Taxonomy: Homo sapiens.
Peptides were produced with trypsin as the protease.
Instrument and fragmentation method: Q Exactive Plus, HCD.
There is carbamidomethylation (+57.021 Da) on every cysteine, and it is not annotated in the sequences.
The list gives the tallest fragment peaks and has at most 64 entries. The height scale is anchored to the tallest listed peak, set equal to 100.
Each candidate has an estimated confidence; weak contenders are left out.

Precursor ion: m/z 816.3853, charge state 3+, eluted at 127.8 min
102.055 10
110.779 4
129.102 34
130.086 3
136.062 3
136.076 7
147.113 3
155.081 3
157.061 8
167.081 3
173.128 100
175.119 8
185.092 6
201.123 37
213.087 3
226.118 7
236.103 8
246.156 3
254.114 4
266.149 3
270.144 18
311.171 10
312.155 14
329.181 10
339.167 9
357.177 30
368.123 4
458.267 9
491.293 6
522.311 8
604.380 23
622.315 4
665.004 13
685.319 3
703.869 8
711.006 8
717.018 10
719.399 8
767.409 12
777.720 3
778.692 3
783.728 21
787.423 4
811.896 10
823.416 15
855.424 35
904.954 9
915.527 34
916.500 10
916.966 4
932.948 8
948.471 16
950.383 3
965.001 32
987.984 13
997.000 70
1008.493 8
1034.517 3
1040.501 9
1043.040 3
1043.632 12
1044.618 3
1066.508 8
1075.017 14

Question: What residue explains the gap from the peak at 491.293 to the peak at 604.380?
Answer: Measured gap 113.087 versus residue mass 113.084: a match to leucine or isoleucine (L/I).

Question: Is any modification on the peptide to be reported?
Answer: Yes, the following: phosphorylation on S3 and oxidation on M12.

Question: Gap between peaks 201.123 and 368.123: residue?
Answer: With a residue mass of 166.998, serine (S) with phosphorylation matches the gap of 167.000.

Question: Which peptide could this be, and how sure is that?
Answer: SIS(ph)SPSVSSETM(ox)DKPVDLSTRK, 90%; alternatively SISS(ph)PSVSSETM(ox)DKPVDLSTRK, 10%
The site of the modification is ambiguous.

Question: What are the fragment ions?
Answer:
- 102.055: Imm-E
- 129.102: y1-18
- 130.086: y1-17
- 147.113: y1
- 167.081: SP-18 internal
- 173.128: a2
- 185.092: SP internal
- 201.123: b2
- 270.144: b3-98
- 312.155: PVD internal
- 357.177: b4-98
- 368.123: b3
- 458.267: y8^2+
- 491.293: y4
- 522.311: y9^2+
- 604.380: y5
- 703.869: y12^2+
- 719.399: y6
- 783.728: prec-98^3+
- 811.896: y14^2+
- 855.424: y15^2+
- 904.954: y16^2+
- 915.527: y8
- 948.471: y17^2+
- 965.001: y18-64^2+
- 987.984: y18-18^2+
- 997.000: y18^2+
- 1040.501: y19^2+
- 1043.632: y9
- 1075.017: y20-98^2+

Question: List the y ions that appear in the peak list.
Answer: y1, y4, y5, y6, y8, y9, y12, y14, y15, y16, y17, y18 and y19.

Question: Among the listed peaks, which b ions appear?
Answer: b2 and b3.

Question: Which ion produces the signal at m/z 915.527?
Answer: You are looking at y8 at m/z 915.527, which corresponds to the last 8 residues (PVDLSTRK), charge 1+.